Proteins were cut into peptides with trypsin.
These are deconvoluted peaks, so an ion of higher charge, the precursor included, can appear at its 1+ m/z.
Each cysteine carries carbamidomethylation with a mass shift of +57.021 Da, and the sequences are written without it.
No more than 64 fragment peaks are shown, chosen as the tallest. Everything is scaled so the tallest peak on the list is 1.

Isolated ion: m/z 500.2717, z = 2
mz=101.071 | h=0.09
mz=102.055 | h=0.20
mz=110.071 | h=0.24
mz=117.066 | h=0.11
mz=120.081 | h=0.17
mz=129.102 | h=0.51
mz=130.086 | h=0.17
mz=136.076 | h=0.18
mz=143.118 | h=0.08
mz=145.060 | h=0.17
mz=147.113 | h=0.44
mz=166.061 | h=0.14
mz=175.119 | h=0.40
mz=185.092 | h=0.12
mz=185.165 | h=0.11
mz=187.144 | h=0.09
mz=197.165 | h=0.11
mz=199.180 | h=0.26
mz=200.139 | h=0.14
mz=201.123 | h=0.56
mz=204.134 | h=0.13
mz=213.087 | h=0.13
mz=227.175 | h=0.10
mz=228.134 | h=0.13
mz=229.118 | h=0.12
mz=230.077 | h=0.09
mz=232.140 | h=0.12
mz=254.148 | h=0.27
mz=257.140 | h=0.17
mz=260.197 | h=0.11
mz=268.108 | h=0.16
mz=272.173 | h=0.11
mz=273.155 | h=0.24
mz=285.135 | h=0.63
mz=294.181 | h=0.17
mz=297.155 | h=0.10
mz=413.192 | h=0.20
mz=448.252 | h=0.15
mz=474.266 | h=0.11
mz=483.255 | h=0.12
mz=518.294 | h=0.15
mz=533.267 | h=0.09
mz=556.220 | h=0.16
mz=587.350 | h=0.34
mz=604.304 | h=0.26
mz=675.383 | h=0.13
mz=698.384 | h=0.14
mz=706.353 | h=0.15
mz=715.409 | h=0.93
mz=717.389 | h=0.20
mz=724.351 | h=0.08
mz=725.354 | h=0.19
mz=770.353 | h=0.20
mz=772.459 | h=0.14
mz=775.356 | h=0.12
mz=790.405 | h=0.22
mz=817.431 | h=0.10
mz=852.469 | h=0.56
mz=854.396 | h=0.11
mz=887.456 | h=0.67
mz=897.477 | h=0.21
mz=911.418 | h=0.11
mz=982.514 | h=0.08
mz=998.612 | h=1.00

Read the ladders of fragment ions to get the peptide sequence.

The uncharged mass of the precursor at m/z 500.2717 (2+) is 998.529 Da.

y ladder, read from the C-terminal end, beginning with water plus a proton (19.018):
y1 175.119: +156.101 = R
y2 232.140: +57.021 = G
y4 474.266: +242.126 = a gap (could be E + L/I, or K + N, in either order)
y5 587.350: +113.084 = L/I
y6 715.409: +128.059 = Q
y7 852.469: +137.060 = H
Going from the last y ion to the whole peptide (MH+): 147.07 = F

The b series is read from the N-terminus and starts from a proton (1.007):
b2 285.135: +284.128 = a gap (could be F + H, in either order)
b3 413.192: +128.057 = Q

Putting the steps together: FHQL{242.126}GR. This is not a full sequence. Read L as L or I.

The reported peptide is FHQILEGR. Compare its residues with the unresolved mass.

LE weighs 242.127, for the gap of 242.126.
Calculated mass 998.530 Da; observed 998.529 Da.

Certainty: very strong, 99%
Fragment matches: 101.07 = immonium Q, 102.06 = immonium E, 110.07 = immonium H, 120.08 = immonium F, 175.12 = y1+, 232.14 = y2+, 257.14 = a2+, 285.14 = b2+, 294.18 = y5++, 413.19 = b3+, 474.27 = y4+, 587.35 = y5+, 698.38 = y6-NH3+, 715.41 = y6+, 852.47 = y7+